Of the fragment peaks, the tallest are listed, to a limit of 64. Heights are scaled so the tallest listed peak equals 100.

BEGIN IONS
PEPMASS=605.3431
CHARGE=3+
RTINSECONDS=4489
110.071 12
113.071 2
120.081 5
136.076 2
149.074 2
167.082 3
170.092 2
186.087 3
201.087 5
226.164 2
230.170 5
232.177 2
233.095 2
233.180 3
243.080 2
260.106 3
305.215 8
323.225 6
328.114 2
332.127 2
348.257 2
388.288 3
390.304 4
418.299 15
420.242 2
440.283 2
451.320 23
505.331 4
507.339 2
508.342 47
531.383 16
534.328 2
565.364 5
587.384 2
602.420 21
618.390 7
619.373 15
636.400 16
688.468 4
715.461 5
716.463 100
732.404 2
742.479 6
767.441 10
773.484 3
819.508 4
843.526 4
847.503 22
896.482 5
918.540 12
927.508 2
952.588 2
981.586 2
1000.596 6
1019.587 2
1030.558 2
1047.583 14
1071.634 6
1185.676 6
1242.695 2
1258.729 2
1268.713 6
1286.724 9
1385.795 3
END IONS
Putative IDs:
1) [+304.2071]-ILANMAEMQGK[+304.2071] (0.99)
Mass error: -0.7 ppm | Explained intensity: 72% | Cleavages seen: 10 of 10 | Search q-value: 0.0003 | Residues whose order the peaks leave open: none
Labelled peaks: 451.320 [y1 +K[+304.2071]] | 226.164 [y1^2] | 508.342 [y2 +G] | 636.400 [y3 +Q] | 767.441 [y4 +M] | 896.482 [y5 +E] | 418.299 [b1 +[+304.2071]-I] | 531.383 [b2 +L] | 602.420 [b3 +A] | 716.463 [b4 +N] | 847.503 [b5 +M] | 918.540 [b6 +A] | 1047.583 [b7 +E] | 618.390 [y3-18] | 619.373 [y3-17] | 1030.558 [b7-17] | 390.304 [a1] | 688.468 [a4] | 819.508 [a5] | 1019.587 [a7] | 186.087 [AN internal] | 201.087 [AE internal] | 260.106 [MQ internal] | 332.127 [MAE internal] | 305.215 [intact tag]

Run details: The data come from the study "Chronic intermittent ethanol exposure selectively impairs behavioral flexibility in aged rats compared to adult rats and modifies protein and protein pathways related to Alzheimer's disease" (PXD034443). Sample species: Rattus norvegicus. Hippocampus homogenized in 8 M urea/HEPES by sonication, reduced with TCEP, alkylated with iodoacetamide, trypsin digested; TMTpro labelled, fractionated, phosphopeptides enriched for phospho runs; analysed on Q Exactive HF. Experimental condition: material: hippocampus; time: aged (70 weeks old at start); tmt mix: ethanol gavage and water gavage rats; fraction: 15. Digestion: trypsin. Instrument for these spectra: Q Exactive HF.